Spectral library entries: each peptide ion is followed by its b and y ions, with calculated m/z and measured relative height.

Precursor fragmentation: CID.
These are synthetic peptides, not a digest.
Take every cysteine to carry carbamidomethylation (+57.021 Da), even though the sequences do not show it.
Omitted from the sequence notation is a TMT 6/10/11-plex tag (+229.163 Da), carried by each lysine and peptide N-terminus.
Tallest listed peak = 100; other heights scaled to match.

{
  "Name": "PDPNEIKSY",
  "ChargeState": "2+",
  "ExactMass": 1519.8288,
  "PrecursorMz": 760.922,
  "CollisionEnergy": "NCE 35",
  "peakList": [[370.231,4,"y4++"],[442.250,82,"b2"],[540.300,1,"y7++"],[626.371,15,"y3"],[653.346,3,"b4"],[670.385,19,"b8++"],[739.455,10,"y4"],[782.388,6,"b5"],[868.498,2,"y5"],[895.472,3,"b6"],[982.541,1,"y6"],[1079.593,100,"y7"],[1194.620,2,"y8"]]
}

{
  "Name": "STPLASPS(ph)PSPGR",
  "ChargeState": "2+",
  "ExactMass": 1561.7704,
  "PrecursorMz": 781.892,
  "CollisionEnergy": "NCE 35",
  "peakList": [[317.202,7,"b1"],[329.193,13,"y3"],[416.225,4,"y4"],[418.250,7,"b2"],[513.278,100,"y5"],[515.303,3,"b3"],[524.745,2,"y10++"],[573.271,3,"y11++"],[623.795,6,"y12++"],[628.387,9,"b4"],[680.276,18,"y6"],[699.424,24,"b5"],[786.456,7,"b6"],[864.361,8,"y8"],[883.509,6,"b7"],[935.398,7,"y9"],[1048.482,6,"y10"],[1050.507,7,"b8"],[1145.535,9,"y11"],[1147.560,2,"b9"],[1234.592,5,"b10"],[1246.583,4,"y12"],[1388.666,6,"b12"]]
}

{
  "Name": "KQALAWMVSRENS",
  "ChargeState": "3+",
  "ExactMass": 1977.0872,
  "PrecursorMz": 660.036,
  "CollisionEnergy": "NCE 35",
  "peakList": [[294.218,9,"b1++"],[358.247,40,"b2++"],[393.766,93,"b3++"],[450.308,83,"b4++"],[485.826,96,"b5++"],[504.732,1,"y8++"],[505.237,6,"y4"],[540.251,4,"y9++"],[578.866,66,"b6++"],[587.428,54,"b1"],[592.269,36,"y5"],[632.311,40,"y11++"],[644.386,100,"b7++"],[691.337,40,"y6"],[693.920,46,"b8++"],[696.340,1,"y12++"],[715.487,5,"b2"],[737.436,20,"b9++"],[786.524,9,"b3"],[815.487,10,"b10++"],[822.377,58,"y7"],[880.008,10,"b11++"],[899.608,8,"b4"],[937.030,5,"b12++"],[970.645,16,"b5"],[1008.457,40,"y8"],[1079.494,38,"y9"],[1156.724,4,"b6"],[1192.578,12,"y10"],[1263.615,5,"y11"],[1287.765,1,"b7"],[1391.674,4,"y12"]]
}